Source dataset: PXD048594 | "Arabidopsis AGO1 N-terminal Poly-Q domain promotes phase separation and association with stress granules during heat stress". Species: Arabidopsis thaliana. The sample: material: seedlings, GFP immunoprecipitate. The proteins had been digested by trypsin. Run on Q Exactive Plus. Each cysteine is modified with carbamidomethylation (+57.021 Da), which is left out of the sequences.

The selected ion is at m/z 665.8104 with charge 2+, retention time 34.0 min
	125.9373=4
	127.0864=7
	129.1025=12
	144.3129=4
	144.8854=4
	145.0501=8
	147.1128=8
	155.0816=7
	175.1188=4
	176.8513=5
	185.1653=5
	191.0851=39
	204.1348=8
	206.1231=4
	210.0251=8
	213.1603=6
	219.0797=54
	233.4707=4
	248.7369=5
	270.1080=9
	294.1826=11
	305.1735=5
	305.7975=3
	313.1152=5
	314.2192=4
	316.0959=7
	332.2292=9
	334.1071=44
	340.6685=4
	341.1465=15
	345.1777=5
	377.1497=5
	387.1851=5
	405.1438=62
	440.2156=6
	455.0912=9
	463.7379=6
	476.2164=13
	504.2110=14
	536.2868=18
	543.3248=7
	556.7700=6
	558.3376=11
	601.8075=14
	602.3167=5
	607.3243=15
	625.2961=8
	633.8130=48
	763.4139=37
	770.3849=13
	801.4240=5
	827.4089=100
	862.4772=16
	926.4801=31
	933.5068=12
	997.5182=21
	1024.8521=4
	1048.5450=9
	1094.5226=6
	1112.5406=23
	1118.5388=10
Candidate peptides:
- M[Oxidation]ADAVGYAGM[Oxidation]KGK (confidence 99%)
Modifications: oxidation on M1 and oxidation on M10; Precursor error: +0.4 ppm; Explained intensity: 79%; Bond coverage: 10 of 12
Marked peaks: y1-H2O (129.1025), y1 (147.1128), b2-CH4SO (155.0816), a2 (191.0851), y2 (204.1348), b2 (219.0797), b3-CH4SO (270.1080), y3-H2O (314.2192), b3-H2O (316.0959), y3 (332.2292), b3 (334.1071), b4-CH4SO (341.1465), a4 (377.1497), b4 (405.1438), b5-CH4SO (440.2156), y9^2 (463.7379), a5 (476.2164), b5 (504.2110), y5 (536.2868), y6-CH4SO (543.3248), y11^2 (556.7700), y6 (607.3243), precursor-CH4SO^2 (633.8130), y8-CH4SO (763.4139), y7 (770.3849), y8 (827.4089), y9-CH4SO (862.4772), y9 (926.4801), y10 (997.5182), y11-CH4SO (1048.5450), y11-H2O (1094.5226), y11 (1112.5406)